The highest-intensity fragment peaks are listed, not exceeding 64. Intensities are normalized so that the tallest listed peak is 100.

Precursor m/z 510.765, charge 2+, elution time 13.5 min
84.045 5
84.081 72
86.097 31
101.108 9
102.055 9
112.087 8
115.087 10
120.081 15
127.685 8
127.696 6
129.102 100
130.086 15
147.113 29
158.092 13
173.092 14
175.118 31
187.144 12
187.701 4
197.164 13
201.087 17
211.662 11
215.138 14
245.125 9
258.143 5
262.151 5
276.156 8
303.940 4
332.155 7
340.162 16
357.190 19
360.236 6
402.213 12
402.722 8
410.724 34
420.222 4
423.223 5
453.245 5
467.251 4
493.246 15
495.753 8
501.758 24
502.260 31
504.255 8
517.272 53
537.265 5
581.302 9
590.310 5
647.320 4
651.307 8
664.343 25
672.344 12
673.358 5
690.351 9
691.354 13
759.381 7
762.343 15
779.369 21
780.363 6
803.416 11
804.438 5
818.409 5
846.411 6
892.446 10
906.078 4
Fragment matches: 175.118 is y1 +R, 262.151 is y2 +S, 420.222 is y4 +AS, 517.272 is y5 +P, 664.343 is y6 +F, 410.724 is y7 2+ +R, 201.087 is b2 +AE, 357.190 is b3 +R, 504.255 is b4 +F, 672.344 is b6 +PA, 759.381 is b7 +S, 846.411 is b8 +S, 158.092 is y1-NH3, 245.125 is y2-NH3, 332.155 is y3-NH3, 402.213 is y4-H2O, 647.320 is y6-NH3, 803.416 is y7-NH3, 340.162 is b3-NH3, 173.092 is a2, 501.758 is parent-H2O 2+, 502.260 is parent-NH3 2+, 84.045 is Imm-E-H2O, 102.055 is Imm-E, 112.087 is Imm-R-NH3, 120.081 is Imm-F
Candidate peptides:
- AERFPASSR: 99%
Modifications: none; Formula: C43H69N15O14; Intensity explained: 43%; Bonds covered: 7 of 8; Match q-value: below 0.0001; Taxon: Mus musculus; Order not fixed by the main ion series: A1-E2
Probable co-eluting peptide: KIQNNFEK, charge 2, m/z 510.78; its peaks: 147.113 is y1, 276.156 is y2, 423.223 is y3, 537.265 is y4, 651.307 is y5, 779.369 is y6, 892.446 is y7

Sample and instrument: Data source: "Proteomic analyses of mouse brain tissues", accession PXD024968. This sample is of Mus musculus origin. The proteins were cleaved with trypsin. Spectra from Q Exactive HF, fragmentation method HCD.